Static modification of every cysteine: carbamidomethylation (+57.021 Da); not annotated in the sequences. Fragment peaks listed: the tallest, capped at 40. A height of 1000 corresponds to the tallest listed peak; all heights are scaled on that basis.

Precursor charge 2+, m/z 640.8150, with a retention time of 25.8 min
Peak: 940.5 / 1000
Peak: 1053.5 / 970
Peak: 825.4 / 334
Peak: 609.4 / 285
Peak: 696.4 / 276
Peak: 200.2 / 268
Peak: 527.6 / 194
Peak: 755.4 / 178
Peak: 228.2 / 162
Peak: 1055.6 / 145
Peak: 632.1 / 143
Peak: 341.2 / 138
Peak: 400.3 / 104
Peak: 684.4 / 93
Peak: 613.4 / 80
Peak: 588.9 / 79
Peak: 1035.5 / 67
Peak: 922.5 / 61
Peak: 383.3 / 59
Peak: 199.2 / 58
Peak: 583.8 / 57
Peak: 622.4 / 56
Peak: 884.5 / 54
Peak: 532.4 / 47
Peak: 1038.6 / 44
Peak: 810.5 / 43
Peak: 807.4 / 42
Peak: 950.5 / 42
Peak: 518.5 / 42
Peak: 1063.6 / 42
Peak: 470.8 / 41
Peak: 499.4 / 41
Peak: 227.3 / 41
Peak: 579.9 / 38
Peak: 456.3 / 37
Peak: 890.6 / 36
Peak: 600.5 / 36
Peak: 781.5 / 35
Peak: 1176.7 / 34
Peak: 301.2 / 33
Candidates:
  NLLDESPEHAR (confidence 99%)
Modified residues: none; Elemental formula: C53H85N17O20; Monoisotopic mass: 1279.6157 Da; Matched intensity: 74%; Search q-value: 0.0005; Order not shown by the fragments: P7-E8, H9-R11
Peaks accounted for:
Peak: 940.5 / 1000 y8
Peak: 1053.5 / 970 y9
Peak: 825.4 / 334 y7
Peak: 609.4 / 285 y5
Peak: 696.4 / 276 y6
Peak: 200.2 / 268 a2
Peak: 527.6 / 194 y9++
Peak: 755.4 / 178 unknown
Peak: 228.2 / 162 b2
Peak: 1055.6 / 145 unknown
Peak: 632.1 / 143 prec-H2O++
Peak: 341.2 / 138 b3
Peak: 400.3 / 104 unknown
Peak: 684.4 / 93 unknown
Peak: 613.4 / 80 unknown
Peak: 588.9 / 79 unknown
Peak: 1035.5 / 67 unknown
Peak: 922.5 / 61 y8-H2O
Peak: 383.3 / 59 y3
Peak: 199.2 / 58 unknown
Peak: 583.8 / 57 y10++
Peak: 622.4 / 56 unknown
Peak: 884.5 / 54 unknown
Peak: 532.4 / 47 unknown
Peak: 1038.6 / 44 unknown
Peak: 810.5 / 43 unknown
Peak: 807.4 / 42 y7-H2O
Peak: 950.5 / 42 unknown
Peak: 518.5 / 42 unknown
Peak: 1063.6 / 42 unknown
Peak: 470.8 / 41 y8++
Peak: 499.4 / 41 unknown
Peak: 227.3 / 41 unknown
Peak: 579.9 / 38 unknown
Peak: 456.3 / 37 b4
Peak: 890.6 / 36 unknown
Peak: 600.5 / 36 unknown
Peak: 781.5 / 35 unknown
Peak: 1176.7 / 34 unknown
Peak: 301.2 / 33 unknown

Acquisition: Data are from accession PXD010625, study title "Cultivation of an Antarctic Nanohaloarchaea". Peptides were produced with trypsin as the protease. Spectrometer: Orbitrap Fusion Lumos. Fragment tolerance: 0.5 m/z.